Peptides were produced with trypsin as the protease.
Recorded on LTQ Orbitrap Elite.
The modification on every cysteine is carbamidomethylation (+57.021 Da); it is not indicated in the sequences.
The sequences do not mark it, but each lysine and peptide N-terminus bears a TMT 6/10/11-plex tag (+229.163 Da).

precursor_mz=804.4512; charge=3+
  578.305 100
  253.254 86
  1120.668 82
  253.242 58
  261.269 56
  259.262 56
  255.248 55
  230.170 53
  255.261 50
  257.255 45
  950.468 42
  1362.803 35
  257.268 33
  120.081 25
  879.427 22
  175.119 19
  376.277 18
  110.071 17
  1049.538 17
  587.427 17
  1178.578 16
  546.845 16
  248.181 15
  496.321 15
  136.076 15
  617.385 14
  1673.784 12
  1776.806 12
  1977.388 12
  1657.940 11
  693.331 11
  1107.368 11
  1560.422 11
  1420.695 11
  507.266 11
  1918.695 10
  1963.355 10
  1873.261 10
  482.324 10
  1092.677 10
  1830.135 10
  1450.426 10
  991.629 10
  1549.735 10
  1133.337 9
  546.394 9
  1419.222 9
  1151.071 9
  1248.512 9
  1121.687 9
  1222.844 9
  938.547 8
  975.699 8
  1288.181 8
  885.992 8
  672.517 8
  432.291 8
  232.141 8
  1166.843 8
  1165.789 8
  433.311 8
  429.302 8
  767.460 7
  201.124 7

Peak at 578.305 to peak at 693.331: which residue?
Gap: 115.026 | Match: aspartate (D) | Residue mass: 115.027

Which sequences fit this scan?
KLYQEIEVASVDAFQGR (very high)

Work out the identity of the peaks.
y1 (175.12); y2 (232.14); y4 (507.27); y5 (578.31); y6 (693.33); y8 (879.43); y9 (950.47); y10 (1049.54); y11 (1178.58); y13 (1420.70); b1 (587.43); b3++ (432.29); b4 (991.63); b4++ (496.32); b5 (1120.67); b6++ (617.39); b7 (1362.80); a2 (672.52); a5 (1092.68); F immonium (120.08); Y immonium (136.08); whole tag (230.17)